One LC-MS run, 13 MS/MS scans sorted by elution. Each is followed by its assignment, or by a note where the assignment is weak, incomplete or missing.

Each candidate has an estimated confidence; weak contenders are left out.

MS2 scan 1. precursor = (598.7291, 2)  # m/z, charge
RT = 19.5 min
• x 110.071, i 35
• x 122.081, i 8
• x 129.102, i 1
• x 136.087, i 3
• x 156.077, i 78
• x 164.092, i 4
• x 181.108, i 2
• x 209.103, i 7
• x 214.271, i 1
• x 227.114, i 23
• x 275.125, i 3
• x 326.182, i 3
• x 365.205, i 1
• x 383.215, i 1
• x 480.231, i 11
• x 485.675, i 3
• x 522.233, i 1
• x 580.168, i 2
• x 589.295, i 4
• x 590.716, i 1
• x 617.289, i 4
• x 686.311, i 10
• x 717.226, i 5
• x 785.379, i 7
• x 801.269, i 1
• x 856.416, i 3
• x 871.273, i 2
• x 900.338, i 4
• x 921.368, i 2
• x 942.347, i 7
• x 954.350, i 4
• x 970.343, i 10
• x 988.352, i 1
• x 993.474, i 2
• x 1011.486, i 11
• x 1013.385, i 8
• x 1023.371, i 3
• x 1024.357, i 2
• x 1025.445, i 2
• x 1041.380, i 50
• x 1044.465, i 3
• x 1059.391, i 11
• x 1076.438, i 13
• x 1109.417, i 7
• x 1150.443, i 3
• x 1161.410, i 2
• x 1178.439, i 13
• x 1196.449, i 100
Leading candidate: no reliable match

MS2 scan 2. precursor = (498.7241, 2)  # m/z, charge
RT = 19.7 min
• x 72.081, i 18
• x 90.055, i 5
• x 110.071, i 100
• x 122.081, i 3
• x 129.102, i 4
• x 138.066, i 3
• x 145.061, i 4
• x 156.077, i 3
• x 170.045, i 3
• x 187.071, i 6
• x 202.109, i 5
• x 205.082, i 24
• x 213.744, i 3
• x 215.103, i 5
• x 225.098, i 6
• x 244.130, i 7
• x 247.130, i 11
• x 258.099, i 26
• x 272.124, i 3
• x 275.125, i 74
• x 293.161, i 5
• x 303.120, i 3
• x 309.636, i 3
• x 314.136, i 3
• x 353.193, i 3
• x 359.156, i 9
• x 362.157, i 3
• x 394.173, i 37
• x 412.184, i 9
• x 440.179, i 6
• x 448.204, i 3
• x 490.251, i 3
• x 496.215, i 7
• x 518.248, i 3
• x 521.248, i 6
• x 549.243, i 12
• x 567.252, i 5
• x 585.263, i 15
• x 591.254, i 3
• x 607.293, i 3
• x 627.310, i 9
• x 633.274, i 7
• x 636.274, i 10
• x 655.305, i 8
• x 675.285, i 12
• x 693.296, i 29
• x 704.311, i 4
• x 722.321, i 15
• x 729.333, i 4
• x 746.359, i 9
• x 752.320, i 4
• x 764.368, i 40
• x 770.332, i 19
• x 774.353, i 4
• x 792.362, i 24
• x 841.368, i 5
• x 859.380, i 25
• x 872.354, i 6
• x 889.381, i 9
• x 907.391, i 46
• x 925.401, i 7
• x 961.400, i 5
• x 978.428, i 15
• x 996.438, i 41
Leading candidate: HHHHEATGA
P(correct): 0.90
Close rivals: n/a
PTMs: none | Mass error: +1.5 ppm | Explained intensity: 53% | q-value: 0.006 | Protein's organism: Homo sapiens
Peaks accounted for:
m/z 90.055: y1
m/z 110.071: imm. H
m/z 247.130: a2
m/z 275.125: b2
m/z 359.156: internal-EATG
m/z 394.173: b3-18
m/z 412.184: b3
m/z 448.204: y5
m/z 521.248: a4
m/z 549.243: b4
m/z 567.252: y6-18
m/z 585.263: y6
m/z 704.311: y7-18
m/z 722.321: y7
m/z 841.368: y8-18
m/z 859.380: y8
m/z 889.381: b8-18
m/z 907.391: b8
m/z 996.438: p

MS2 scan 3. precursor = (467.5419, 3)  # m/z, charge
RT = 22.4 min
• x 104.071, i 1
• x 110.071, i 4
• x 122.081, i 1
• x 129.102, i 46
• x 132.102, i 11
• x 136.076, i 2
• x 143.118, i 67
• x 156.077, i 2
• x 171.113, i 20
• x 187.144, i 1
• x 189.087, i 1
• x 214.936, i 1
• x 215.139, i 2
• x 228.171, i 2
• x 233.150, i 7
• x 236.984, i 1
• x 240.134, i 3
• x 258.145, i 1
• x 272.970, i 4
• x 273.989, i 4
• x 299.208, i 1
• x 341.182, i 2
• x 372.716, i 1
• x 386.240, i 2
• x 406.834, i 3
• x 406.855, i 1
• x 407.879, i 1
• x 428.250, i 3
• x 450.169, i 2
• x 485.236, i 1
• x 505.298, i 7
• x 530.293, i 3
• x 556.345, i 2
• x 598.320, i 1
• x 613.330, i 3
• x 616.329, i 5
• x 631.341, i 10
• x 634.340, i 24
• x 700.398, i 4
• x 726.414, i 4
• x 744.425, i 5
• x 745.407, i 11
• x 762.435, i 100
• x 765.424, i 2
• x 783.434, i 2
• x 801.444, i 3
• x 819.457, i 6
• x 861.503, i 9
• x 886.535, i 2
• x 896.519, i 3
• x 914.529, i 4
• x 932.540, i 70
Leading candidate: no confident match

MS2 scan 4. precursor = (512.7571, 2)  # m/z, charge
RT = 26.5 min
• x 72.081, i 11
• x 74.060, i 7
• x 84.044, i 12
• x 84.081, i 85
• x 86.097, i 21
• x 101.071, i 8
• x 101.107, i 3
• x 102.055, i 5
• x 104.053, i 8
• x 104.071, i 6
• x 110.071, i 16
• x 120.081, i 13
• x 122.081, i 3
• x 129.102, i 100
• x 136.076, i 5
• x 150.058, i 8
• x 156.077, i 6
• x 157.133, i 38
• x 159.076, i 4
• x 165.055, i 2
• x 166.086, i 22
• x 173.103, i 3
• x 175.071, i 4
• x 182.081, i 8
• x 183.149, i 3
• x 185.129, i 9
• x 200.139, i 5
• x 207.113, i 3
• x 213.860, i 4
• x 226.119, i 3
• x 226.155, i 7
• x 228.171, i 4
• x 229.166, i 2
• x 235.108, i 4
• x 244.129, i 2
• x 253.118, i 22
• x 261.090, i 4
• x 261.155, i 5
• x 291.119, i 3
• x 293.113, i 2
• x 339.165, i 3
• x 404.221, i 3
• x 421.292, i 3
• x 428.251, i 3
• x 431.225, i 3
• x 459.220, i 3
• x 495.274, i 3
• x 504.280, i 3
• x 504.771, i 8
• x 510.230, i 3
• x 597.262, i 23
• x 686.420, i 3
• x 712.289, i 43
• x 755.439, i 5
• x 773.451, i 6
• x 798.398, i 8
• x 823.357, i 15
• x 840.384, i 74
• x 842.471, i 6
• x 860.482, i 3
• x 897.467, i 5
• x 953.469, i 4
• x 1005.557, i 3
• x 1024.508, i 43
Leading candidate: AIKDSGRDY
P(correct): 0.98
Close rivals: n/a
PTMs: none | Mass error: +1.1 ppm | Explained intensity: 50% | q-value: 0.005 | Protein's organism: Bos taurus
Peaks accounted for:
m/z 84.081: imm. K-17
m/z 86.097: imm. L/I
m/z 101.107: imm. K
m/z 136.076: imm. Y
m/z 157.133: a2
m/z 182.081: y1
m/z 185.129: b2
m/z 428.251: b4
m/z 510.230: y4
m/z 597.262: y5
m/z 712.289: y6
m/z 823.357: y7-17
m/z 840.384: y7
m/z 953.469: y8
m/z 1024.508: p
Another precursor seems to contribute: KVKTQTSSF (2+), giving y1 166.086, b2 228.171, y2 253.118, b6 686.420, b7 773.451, y7 798.398, b8 860.482, y8 897.467

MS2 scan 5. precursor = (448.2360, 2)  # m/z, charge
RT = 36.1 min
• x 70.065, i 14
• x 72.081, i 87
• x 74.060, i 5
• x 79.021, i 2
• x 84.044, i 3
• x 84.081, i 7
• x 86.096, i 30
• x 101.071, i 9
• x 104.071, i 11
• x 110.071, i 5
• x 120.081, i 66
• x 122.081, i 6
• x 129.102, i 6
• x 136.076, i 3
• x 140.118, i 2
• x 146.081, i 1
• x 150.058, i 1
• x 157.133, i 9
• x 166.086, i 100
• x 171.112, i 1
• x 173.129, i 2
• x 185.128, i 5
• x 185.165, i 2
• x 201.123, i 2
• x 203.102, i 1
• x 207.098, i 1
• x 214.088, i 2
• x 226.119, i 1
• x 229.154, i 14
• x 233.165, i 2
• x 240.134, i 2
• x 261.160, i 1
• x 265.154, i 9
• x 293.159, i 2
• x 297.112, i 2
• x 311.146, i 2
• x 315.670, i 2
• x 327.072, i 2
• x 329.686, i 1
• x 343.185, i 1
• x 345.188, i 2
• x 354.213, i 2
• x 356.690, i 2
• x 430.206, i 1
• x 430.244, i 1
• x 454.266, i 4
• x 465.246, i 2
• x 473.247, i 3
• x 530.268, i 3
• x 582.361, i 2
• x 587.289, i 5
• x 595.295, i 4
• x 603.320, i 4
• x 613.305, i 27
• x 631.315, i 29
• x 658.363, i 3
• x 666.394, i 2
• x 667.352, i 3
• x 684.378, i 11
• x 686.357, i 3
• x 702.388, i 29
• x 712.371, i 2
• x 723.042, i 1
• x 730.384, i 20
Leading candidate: STRGAGTVF
P(correct): 0.90
Close rivals: n/a
PTMs: none | Mass error: +1.7 ppm | Explained intensity: 66% | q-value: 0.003 | Protein's organism: Homo sapiens
Peaks accounted for:
m/z 72.081: imm. V
m/z 74.060: imm. T
m/z 120.081: imm. F
m/z 166.086: y1
m/z 173.129: internal-TV-28
m/z 201.123: internal-TV
m/z 265.154: y2
m/z 345.188: b3
m/z 356.690: b8-18(2+)
m/z 473.247: b5
m/z 530.268: b6
m/z 603.320: a7
m/z 613.305: b7-18
m/z 631.315: b7
m/z 702.388: a8
m/z 712.371: b8-18
m/z 730.384: b8

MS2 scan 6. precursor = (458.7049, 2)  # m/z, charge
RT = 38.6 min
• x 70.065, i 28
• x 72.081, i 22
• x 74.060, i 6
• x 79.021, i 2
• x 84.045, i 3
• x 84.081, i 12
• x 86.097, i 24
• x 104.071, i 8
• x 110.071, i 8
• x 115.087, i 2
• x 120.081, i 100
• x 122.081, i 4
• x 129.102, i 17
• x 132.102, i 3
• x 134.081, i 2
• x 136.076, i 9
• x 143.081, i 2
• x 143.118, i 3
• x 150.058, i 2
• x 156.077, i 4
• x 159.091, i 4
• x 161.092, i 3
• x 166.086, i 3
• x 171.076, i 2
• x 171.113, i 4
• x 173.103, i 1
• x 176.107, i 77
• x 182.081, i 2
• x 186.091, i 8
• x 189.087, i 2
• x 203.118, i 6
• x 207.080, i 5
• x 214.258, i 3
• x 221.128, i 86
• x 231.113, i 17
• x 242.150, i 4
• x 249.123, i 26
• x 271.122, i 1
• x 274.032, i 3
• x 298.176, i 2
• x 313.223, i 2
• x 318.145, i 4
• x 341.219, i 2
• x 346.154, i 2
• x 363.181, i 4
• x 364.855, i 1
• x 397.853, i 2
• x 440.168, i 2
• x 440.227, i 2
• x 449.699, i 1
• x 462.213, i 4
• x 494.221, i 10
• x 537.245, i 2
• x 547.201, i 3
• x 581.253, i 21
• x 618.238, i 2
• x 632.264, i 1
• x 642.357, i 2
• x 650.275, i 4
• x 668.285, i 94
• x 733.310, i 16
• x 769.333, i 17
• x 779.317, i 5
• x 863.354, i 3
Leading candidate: FTSSMRGM
P(correct): 0.99
Close rivals: n/a
PTMs: none | Mass error: +1.1 ppm | Explained intensity: 57% | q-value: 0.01 | Protein's organism: Homo sapiens
Peaks accounted for:
m/z 74.060: imm. T
m/z 120.081: imm. F
m/z 150.058: y1
m/z 161.092: internal-TS-28
m/z 171.076: internal-TS-18
m/z 189.087: internal-TS
m/z 207.080: y2
m/z 221.128: a2
m/z 231.113: b2-18
m/z 249.123: b2
m/z 318.145: b3-18
m/z 346.154: y3-17
m/z 363.181: y3
m/z 449.699: p-18(2+)
m/z 462.213: internal-SSMR
m/z 494.221: y4
m/z 581.253: y5
m/z 650.275: y6-18
m/z 668.285: y6
m/z 769.333: y7

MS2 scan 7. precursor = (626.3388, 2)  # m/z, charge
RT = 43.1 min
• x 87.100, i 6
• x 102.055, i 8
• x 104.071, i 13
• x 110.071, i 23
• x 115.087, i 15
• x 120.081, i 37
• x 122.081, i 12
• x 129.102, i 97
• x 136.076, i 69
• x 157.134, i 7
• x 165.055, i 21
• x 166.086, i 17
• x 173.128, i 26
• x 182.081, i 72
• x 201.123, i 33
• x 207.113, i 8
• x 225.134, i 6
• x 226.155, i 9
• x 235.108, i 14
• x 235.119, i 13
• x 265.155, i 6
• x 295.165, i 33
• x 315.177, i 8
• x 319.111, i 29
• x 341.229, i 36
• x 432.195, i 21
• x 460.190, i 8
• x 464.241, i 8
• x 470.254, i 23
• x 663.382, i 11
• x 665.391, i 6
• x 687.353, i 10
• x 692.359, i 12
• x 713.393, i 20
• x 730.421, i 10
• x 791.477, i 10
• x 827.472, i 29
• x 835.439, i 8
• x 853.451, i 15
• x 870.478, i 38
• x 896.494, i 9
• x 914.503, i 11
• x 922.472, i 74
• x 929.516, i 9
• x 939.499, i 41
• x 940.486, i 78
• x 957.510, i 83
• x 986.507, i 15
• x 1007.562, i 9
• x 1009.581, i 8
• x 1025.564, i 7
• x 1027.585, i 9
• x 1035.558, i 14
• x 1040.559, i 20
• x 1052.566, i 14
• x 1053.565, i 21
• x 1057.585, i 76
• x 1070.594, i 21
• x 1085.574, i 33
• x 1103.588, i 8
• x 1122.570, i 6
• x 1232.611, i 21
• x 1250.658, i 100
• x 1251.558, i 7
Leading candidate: no reliable match

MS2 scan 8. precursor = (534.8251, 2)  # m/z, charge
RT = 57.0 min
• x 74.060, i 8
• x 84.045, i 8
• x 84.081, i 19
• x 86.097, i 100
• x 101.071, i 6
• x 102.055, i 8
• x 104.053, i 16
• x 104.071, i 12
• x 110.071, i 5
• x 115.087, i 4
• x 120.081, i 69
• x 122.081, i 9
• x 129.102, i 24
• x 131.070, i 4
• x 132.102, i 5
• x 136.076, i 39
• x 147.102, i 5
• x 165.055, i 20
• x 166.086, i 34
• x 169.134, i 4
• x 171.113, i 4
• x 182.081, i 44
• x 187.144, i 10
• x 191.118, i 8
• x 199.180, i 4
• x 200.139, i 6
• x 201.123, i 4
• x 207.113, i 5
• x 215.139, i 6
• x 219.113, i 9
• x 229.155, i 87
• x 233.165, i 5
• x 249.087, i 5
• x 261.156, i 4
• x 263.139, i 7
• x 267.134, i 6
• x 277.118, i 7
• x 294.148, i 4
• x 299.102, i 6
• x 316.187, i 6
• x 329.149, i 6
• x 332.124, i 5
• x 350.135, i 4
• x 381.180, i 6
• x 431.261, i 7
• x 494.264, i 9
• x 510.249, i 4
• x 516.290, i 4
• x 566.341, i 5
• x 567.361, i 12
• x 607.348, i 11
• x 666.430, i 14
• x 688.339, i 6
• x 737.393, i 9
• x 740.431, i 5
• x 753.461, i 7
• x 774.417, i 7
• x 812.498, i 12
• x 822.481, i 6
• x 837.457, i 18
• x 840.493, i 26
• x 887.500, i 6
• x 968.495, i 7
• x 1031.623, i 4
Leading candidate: RIPSIVSSPL
P(correct): 0.90
Close rivals: n/a
PTMs: none | Mass error: +1.6 ppm | Explained intensity: 33% | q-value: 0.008 | Protein's organism: Homo sapiens
Peaks accounted for:
m/z 86.097: imm. L/I
m/z 132.102: y1
m/z 229.155: y2
m/z 316.187: y3
m/z 567.361: b5
m/z 666.430: b6
m/z 753.461: b7
m/z 812.498: a8
m/z 822.481: b8-18
m/z 840.493: b8

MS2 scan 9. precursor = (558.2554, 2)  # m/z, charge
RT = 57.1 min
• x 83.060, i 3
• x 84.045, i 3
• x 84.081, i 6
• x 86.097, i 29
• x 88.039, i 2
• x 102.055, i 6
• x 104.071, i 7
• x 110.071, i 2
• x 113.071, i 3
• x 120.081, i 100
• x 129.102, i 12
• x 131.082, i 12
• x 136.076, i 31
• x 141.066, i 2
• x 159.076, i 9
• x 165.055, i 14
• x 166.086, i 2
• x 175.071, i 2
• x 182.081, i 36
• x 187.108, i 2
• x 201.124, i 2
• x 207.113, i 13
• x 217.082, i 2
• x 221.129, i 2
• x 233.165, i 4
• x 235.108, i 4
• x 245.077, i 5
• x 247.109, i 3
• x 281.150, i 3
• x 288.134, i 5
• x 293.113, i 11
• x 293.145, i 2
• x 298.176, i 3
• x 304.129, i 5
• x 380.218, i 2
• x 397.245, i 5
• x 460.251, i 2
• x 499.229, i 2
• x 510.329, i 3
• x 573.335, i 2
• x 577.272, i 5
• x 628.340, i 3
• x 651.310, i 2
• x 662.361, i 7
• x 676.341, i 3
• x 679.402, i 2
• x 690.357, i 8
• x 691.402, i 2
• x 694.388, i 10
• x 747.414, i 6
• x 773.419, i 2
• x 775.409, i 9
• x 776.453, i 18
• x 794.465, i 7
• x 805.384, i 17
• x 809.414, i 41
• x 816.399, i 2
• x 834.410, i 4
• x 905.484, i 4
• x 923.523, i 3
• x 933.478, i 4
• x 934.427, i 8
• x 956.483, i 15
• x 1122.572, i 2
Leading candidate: none found

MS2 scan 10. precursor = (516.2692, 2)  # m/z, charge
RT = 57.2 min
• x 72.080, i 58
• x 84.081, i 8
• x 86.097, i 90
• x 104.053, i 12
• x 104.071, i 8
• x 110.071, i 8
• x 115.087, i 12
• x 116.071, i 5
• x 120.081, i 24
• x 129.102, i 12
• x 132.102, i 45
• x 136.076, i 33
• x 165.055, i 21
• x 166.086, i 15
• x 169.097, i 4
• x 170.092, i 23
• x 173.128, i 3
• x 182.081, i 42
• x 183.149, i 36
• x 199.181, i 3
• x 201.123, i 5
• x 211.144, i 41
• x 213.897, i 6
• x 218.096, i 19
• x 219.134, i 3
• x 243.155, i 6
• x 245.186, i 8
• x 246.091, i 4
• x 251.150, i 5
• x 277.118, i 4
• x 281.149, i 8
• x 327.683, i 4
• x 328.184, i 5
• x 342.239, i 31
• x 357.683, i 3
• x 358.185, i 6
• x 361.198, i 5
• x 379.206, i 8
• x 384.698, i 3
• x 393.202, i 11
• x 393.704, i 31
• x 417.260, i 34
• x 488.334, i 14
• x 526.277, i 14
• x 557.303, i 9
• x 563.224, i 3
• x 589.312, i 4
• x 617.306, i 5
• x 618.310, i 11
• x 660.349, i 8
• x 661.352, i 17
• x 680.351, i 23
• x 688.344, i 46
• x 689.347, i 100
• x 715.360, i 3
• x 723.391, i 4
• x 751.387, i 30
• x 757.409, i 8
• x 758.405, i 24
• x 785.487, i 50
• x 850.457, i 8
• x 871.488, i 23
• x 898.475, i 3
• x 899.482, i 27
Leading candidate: HLQFPGAVY
P(correct): 0.95
Close rivals: n/a
PTMs: none | Mass error: +0.2 ppm | Explained intensity: 31% | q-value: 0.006 | Protein's organism: Homo sapiens
Peaks accounted for:
m/z 72.080: imm. V
m/z 86.097: imm. L/I
m/z 110.071: imm. H
m/z 120.081: imm. F
m/z 136.076: imm. Y
m/z 182.081: y1
m/z 251.150: b2
m/z 281.149: y2
m/z 361.198: b3-18
m/z 379.206: b3
m/z 526.277: b4
m/z 680.351: b6
m/z 723.391: a7
m/z 751.387: b7
m/z 850.457: b8
Another precursor seems to contribute: MSRELAPLL (2+), giving y1 132.102, y2 245.186, y3 342.239, b5 617.306, b6 688.344, b8 898.475

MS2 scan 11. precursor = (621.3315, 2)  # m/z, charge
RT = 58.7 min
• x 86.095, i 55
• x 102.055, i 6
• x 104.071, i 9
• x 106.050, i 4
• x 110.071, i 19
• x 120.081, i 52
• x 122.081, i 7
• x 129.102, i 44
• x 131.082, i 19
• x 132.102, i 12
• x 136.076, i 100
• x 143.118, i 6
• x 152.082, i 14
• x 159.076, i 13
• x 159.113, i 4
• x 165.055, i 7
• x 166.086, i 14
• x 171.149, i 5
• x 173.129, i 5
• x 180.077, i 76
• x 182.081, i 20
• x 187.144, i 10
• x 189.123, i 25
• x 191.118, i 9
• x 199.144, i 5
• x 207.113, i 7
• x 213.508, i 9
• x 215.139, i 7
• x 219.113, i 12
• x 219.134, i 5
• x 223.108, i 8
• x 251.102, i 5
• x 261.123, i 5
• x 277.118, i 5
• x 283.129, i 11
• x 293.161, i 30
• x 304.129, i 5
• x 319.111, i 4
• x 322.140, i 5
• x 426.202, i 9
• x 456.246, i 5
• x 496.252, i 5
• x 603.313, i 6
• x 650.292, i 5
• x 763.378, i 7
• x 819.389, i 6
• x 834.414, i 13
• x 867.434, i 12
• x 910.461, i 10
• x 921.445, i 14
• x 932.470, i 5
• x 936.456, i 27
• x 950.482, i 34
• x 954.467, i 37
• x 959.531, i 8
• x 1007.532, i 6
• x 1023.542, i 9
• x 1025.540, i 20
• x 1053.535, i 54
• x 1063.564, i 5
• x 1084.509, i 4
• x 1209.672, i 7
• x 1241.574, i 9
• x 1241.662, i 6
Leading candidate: FALAIRDTATY
P(correct): 0.35
Close rivals: something else (confidence 0.65)
Peaks accounted for:
m/z 86.095: imm. L/I
m/z 120.081: imm. F
m/z 136.076: imm. Y
m/z 182.081: y1
m/z 191.118: a2
m/z 219.113: b2
m/z 283.129: y2
m/z 910.461: y8
m/z 959.531: b9
m/z 1023.542: y9
Another precursor seems to contribute: SAYSALSHPYF (2+), giving b2 159.076, y1 166.086, b3 322.140, y3 426.202, y5 650.292, y6 763.378, y7 834.414, y8 921.445, y9 1084.509

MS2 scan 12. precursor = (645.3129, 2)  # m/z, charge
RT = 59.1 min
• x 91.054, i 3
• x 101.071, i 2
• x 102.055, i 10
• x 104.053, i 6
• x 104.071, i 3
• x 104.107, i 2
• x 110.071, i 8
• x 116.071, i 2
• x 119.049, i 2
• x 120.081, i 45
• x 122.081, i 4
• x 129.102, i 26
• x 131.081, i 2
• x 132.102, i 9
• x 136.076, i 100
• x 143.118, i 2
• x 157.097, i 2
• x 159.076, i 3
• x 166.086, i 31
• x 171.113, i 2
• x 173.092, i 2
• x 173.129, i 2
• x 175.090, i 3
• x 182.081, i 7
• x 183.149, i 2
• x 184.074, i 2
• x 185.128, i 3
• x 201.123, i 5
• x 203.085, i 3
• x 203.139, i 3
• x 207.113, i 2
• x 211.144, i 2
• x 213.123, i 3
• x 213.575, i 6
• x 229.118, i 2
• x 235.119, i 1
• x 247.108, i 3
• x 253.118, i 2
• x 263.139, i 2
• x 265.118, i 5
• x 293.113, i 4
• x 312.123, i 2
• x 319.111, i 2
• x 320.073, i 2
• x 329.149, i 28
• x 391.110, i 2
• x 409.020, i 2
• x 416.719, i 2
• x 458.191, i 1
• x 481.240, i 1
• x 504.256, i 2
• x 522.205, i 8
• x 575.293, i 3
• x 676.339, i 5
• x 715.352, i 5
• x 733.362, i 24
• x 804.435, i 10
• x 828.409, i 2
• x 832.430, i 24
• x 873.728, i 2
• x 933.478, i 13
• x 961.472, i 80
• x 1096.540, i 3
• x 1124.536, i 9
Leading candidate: RAFEATGVEYF
P(correct): 0.95
Close rivals: n/a
PTMs: none | Mass error: +1.9 ppm | Explained intensity: 80% | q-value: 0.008 | Protein's organism: Homo sapiens
Peaks accounted for:
m/z 102.055: imm. E
m/z 120.081: imm. F
m/z 129.102: internal-GV-28
m/z 131.081: internal-TG-28
m/z 136.076: imm. Y
m/z 157.097: internal-GV
m/z 159.076: internal-TG
m/z 166.086: y1
m/z 173.092: internal-AT
m/z 201.123: internal-VE-28
m/z 229.118: internal-VE
m/z 265.118: internal-EY-28
m/z 293.113: internal-EY
m/z 329.149: y2
m/z 416.719: b8(2+)
m/z 458.191: y3
m/z 481.240: b9(2+)
m/z 504.256: b4
m/z 575.293: b5
m/z 676.339: b6
m/z 715.352: b7-18
m/z 733.362: b7
m/z 804.435: a8
m/z 832.430: b8
m/z 933.478: a9
m/z 961.472: b9
m/z 1096.540: a10
m/z 1124.536: b10

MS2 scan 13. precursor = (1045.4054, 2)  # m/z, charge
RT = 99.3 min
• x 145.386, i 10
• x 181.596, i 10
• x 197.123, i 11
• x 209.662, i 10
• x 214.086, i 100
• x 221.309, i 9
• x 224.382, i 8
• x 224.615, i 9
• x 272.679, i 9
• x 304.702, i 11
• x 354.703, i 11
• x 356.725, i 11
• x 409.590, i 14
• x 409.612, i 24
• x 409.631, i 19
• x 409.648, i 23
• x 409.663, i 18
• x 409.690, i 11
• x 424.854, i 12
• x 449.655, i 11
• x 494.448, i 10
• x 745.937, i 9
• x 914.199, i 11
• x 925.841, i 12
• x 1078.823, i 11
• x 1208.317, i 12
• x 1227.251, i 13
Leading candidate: no confident match

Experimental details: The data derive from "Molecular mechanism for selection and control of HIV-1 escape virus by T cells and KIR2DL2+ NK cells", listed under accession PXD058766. Species listed for the study: Homo sapiens and Human immunodeficiency virus 1. HLA class I-peptide complexes immunoprecipitated with W6/32 from infected cells, acid-eluted, RP-HPLC pre-fractionated into odd/even pools; nanoLC C18 60 min gradient, Q Exactive HF-X DDA, HCD. Sample details: strain: CD4.221-C*12:02; material: B lymphoblastoid cells; treatment: HIV-1 NL4-3 PolV472A infection; genotype: virus Pol V472A mutant; time: 3 days post infection; extract: HLA class I peptides (W6/32 immunoprecipitation); fraction: odd fraction pool. Proteolytic digestion was not part of the sample preparation.